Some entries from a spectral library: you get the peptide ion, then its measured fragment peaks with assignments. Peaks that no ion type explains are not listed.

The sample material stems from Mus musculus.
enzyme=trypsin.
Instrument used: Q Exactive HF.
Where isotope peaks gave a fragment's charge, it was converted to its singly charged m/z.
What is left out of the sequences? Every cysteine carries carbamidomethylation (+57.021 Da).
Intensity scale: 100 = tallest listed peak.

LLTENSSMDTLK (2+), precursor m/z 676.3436
[102.055,7] Imm-E
[129.102,56] y1-H2O
[130.086,12] y1-NH3
[147.112,25] y1
[199.180,100] a2
[227.175,36] b2
[260.196,8] y2
[310.212,7] b3-H2O
[361.247,16] y3
[476.270,9] y4
[607.309,8] y5
[781.372,21] y7
[878.393,5] y8-NH3
[895.411,32] y8
[1024.451,9] y9
[1125.504,33] y10
Certainty: 0.99

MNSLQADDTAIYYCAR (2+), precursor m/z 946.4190
[173.128,15] int SL-CO
[175.119,16] y1
[184.071,5] int NS-H2O
[201.123,10] int SL
[202.082,9] int NS
[229.063,10] b2-NH3
[242.149,8] int LQ
[246.090,48] b2
[246.155,10] y2
[297.154,5] int NSL-H2O
[311.171,6] int SLQ-H2O
[315.110,50] b3-H2O
[315.167,6] int NSL
[316.092,4] b3-NH3
[329.183,6] int SLQ
[333.122,56] b3
[389.160,12] y3-NH3
[406.184,20] y3
[418.211,5] a4
[446.207,4] b4
[552.221,5] y4-NH3
[569.250,42] y4
[715.302,5] y12-NH3(2+)
[732.310,85] y5
[845.397,38] y6
[916.433,31] y7
[1017.478,57] y8
[1132.508,58] y9
[1247.533,63] y10
[1318.569,100] y11
[1428.624,9] y12-H2O
[1429.608,32] y12-NH3
[1446.624,37] y12
[1559.702,8] y13
Certainty: 0.99

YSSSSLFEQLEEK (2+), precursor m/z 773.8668
[120.080,9] Imm-F
[129.102,9] y1-H2O
[130.085,5] y1-NH3
[136.075,100] Imm-Y
[147.075,7] int SS-CO
[147.112,12] y1
[157.060,6] int SS-H2O
[173.127,5] int SL-CO
[175.071,4] int SS
[201.122,4] int SL
[223.107,35] a2
[233.090,16] b2-H2O
[242.148,3] int QL
[243.133,7] int LE
[251.101,22] b2
[258.143,9] y2-H2O
[276.154,12] y2
[277.118,7] int FE
[320.123,13] b3-H2O
[353.179,5] int EQL-H2O
[371.191,5] int EQL
[387.188,13] y3-H2O
[405.176,8] int FEQ
[518.277,19] y4
[628.328,5] y5-H2O
[629.314,6] y5-NH3
[646.340,8] y5
[757.374,4] y6-H2O
[922.450,32] y7
[1035.543,17] y8
[1122.568,9] y9
[1209.604,7] y10
[1383.659,4] y12
Certainty: 0.99